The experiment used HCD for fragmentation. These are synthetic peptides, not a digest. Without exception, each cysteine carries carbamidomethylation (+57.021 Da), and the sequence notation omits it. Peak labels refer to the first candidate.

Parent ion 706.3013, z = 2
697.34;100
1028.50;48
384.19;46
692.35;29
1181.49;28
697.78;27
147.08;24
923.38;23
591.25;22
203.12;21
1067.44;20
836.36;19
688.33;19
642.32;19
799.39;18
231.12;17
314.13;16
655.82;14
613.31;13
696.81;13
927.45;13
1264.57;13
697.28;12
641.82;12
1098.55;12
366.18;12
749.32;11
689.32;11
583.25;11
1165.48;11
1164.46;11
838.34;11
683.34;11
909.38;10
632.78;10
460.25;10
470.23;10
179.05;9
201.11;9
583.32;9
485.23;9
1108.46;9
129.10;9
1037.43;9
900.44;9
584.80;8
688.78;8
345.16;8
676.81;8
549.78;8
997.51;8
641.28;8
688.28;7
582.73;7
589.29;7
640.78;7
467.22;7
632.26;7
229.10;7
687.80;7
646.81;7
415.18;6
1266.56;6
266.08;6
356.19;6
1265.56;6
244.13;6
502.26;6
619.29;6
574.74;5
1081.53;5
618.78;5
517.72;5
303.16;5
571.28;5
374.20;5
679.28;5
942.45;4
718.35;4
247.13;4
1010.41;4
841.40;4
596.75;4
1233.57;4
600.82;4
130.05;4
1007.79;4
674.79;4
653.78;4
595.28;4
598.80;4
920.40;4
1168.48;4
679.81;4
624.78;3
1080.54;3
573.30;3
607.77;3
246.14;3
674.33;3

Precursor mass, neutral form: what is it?
1410.588 Da, the result of (m/z minus 1.00728) times 2.

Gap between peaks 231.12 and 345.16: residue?
The peaks are 114.04 apart, matching asparagine (N) with residue mass 114.04.

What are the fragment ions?
y2 +VE = 247.13, y4 +GR = 460.25, y5 +E = 589.29, y6 +C = 749.32, y7 +S = 836.36, y8 +S = 923.38, y9 +S = 1010.41, y10 +G = 1067.44, y11 +N = 1181.49, y11^2+ = 591.25, y12^2+ +V = 640.78, b2 +MV = 231.12, b3 +N = 345.16, b11 = 1165.48, b12^2+ +V = 632.78, y1-H2O = 130.05, y5-H2O = 571.28, y11-NH3 = 1164.46, y11-NH3^2+ = 582.73, y12-NH3^2+ = 632.26, a2 = 203.12, prec-NH3^2+ = 697.78, y12^2+ isotope = 641.28

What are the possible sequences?
* MVNGSSSCEGRVE: confident, 99%

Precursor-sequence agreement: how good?
The calculated value is m/z 706.3007, and the resulting error is +0.9 ppm.

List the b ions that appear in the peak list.
b2, b3, b11 and b12.

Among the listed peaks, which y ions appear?
y2, y4, y5, y6, y7, y8, y9, y10, y11 and y12.